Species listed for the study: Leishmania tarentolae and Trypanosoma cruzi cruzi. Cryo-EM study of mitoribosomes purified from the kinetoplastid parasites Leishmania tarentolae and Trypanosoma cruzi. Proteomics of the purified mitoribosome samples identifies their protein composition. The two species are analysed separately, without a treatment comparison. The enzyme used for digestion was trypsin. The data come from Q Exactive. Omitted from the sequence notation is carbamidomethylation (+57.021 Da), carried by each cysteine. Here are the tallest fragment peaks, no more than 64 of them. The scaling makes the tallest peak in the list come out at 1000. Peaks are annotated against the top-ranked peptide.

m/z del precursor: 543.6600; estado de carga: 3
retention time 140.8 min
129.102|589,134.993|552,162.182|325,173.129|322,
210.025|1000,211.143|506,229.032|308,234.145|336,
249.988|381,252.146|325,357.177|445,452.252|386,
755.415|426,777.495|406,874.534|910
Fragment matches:
874.534  y8
129.102  y1-H2O
357.177  int NEL
755.415  b7
777.495  y7
452.252  y4
234.145  y2
173.129  a2
Rank 1: VTVNELVPLIVAFSK (confidence 0.90)
Molecular formula: C77H129N17O21
Precursor error: +2.0 ppm
Share of listed intensity explained: 53%
Cleavages seen: 4 of 14
Neutral mass: 1627.958 Da
Residues whose order the peaks leave open: V1-V7, L9-V11, A12-F13, S14-K15